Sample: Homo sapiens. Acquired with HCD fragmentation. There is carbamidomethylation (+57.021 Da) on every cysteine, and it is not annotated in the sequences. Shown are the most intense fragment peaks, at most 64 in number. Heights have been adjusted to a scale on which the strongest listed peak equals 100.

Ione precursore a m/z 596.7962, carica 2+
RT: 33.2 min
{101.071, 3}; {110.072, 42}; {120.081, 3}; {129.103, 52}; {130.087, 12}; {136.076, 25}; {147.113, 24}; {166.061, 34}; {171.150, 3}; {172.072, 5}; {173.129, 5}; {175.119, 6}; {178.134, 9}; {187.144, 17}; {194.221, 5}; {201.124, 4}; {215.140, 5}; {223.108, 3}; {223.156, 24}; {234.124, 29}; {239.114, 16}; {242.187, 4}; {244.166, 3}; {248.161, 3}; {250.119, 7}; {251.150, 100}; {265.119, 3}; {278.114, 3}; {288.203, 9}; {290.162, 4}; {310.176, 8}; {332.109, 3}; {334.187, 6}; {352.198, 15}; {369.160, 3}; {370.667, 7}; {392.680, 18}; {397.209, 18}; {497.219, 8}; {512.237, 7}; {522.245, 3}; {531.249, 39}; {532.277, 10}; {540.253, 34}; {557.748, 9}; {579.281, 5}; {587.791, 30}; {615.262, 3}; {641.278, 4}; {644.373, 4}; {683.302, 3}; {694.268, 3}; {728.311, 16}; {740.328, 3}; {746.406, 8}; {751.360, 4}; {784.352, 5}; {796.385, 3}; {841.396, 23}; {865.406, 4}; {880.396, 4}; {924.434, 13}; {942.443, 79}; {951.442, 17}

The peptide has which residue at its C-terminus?
Lysine [K].

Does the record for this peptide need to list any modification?
No modification to report.

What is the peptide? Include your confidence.
LHTLSEDSYK
Confidence in the match: 0.99

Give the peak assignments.
mz,ion
251.15,b2
942.44,y8
129.10,y1-H2O
110.07,Imm-H
531.25,y9-H2O++
540.25,y9++
587.79,p-H2O++
136.08,Imm-Y
223.16,a2
147.11,y1
841.40,y7
397.21,y3
187.14,internal TL-CO
728.31,y6
239.11,internal HT
352.20,b3
924.43,y8-H2O
130.09,y1-NH3
310.18,y2
512.24,y4
334.19,b3-H2O
215.14,internal TL
173.13,internal LS-CO
201.12,internal LS
641.28,y5
865.41,b8-H2O
796.39,b7
332.11,internal SED

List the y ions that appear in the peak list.
y1, y2, y3, y4, y5, y6, y7, y8 and y9.

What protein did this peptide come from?
14-3-3 protein sigma (SFN, P31947), residues 205 to 214.

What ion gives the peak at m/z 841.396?
m/z 841.396 is identified as y7, representing the last 7 residues (LSEDSYK), charge 1+.